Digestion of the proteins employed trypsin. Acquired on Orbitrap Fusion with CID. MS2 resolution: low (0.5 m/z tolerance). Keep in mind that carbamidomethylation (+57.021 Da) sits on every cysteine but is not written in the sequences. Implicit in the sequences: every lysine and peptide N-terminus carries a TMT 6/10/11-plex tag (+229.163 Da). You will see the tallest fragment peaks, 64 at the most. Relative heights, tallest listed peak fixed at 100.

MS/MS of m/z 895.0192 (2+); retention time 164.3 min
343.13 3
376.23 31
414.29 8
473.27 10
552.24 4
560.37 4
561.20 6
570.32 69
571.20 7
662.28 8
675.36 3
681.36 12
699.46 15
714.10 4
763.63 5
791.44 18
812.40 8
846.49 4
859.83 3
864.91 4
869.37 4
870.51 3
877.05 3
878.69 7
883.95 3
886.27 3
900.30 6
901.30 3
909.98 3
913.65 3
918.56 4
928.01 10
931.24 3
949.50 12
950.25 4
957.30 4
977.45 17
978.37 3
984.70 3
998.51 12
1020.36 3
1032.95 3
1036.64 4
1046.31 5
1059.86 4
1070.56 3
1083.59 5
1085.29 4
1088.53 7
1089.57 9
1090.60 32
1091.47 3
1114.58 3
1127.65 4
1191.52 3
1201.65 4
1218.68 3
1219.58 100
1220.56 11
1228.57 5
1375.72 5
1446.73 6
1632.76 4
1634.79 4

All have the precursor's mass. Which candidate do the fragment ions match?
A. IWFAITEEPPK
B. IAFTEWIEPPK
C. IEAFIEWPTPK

Option B, IAFTEWIEPPK. For the b and y ions, the match counts are 9 for A, 18 for B and 4 for C.

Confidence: high, 99%
Labelled peaks:
- 376.23: y1+
- 473.27: y2+
- 570.32: y3+
- 699.46: y4+
- 812.40: y5+
- 998.51: y6+
- 1127.65: y7+
- 1228.57: y8+
- 1375.72: y9+
- 1446.73: y10+
- 343.13: b1+
- 414.29: b2+
- 561.20: b3+
- 662.28: b4+
- 791.44: b5+
- 977.45: b6+
- 1090.60: b7+
- 1219.58: b8+
- 552.24: y3-H2O+
- 681.36: y4-H2O+
- 1201.65: b8-H2O+
- 949.50: a6+
- 571.20: y3+ isotope
- 978.37: b6+ isotope
- 1091.47: b7+ isotope
- 1220.56: b8+ isotope